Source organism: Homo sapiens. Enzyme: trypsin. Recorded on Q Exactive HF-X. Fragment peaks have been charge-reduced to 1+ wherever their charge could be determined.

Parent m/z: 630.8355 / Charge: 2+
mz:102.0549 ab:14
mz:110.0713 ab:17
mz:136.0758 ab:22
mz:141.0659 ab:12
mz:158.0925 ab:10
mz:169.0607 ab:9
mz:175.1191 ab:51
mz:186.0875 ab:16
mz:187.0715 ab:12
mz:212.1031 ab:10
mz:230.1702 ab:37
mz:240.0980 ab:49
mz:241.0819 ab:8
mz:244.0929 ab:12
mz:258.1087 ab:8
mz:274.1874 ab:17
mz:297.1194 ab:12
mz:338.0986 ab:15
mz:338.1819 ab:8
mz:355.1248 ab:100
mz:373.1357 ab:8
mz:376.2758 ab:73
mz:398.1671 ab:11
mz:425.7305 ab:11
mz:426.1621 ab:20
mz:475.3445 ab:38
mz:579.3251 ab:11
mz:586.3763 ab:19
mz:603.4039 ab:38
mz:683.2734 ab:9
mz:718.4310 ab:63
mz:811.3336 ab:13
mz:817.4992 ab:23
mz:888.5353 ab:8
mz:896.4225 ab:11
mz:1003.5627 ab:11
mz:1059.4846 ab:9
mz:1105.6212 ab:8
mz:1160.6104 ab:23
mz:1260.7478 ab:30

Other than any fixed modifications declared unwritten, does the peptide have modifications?
Yes. To report: a TMT 6/10/11-plex tag on K9.

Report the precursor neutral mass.
From (m/z − 1.00728) × 2 we get 1259.656 Da.

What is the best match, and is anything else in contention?
EQDAVDQVK(tmt) 99%

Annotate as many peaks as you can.
y1+: 376.2758
y2+: 475.3445
y3+: 603.4039
y4+: 718.4310
y5+: 817.4992
y6+: 888.5353
y7+: 1003.5627
b2+: 258.1087
b3+: 373.1357
y3-NH3+: 586.3763
b2-H2O+: 240.0980
b2-NH3+: 241.0819
b3-H2O+: 355.1248
b4-H2O+: 426.1621
a1+: 102.0549
internal DA: 187.0715
internal QD: 244.0929
cleaved tag: 230.1702